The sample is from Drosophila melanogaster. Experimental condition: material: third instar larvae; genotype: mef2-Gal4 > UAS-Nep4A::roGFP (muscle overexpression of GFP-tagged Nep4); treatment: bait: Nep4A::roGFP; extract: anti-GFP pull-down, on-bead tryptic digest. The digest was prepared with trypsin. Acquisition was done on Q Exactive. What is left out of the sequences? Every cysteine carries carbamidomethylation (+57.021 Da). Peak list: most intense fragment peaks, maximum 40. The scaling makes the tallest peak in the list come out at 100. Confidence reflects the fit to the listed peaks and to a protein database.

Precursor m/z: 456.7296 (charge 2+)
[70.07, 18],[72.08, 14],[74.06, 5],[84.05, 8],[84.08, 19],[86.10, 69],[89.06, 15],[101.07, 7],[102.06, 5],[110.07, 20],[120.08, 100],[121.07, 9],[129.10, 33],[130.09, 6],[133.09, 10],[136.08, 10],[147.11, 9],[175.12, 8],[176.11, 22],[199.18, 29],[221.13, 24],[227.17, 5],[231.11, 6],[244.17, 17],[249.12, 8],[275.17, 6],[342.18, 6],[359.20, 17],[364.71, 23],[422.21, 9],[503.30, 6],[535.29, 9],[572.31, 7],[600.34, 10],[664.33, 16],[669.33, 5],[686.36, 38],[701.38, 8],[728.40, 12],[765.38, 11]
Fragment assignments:
147.11 → y1
275.17 → y2
422.21 → y3
535.29 → y4
664.33 → y5
765.38 → y6
249.12 → b2
129.10 → y1-H2O
130.09 → y1-NH3
600.34 → y5-CH4SO
231.11 → b2-H2O
221.13 → a2
74.06 → immonium T
84.05 → immonium E-H2O
84.08 → immonium K-NH3
86.10 → immonium L/I
101.07 → immonium Q
102.06 → immonium E
120.08 → immonium F
Candidates:
1. FTEIM(+15.99)QK (high)
Modified residues: oxidation on M5
Molecular formula: C40H65N9O13S
Monoisotopic mass: 911.4423 Da
Error: +2.6 ppm
Bonds covered: 6 of 6
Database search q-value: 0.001
From protein: Serine/threonine-protein kinase PRP4 homolog (Prp4k, X2JAG8)
Taxon: Drosophila melanogaster
Order not shown by the fragments: none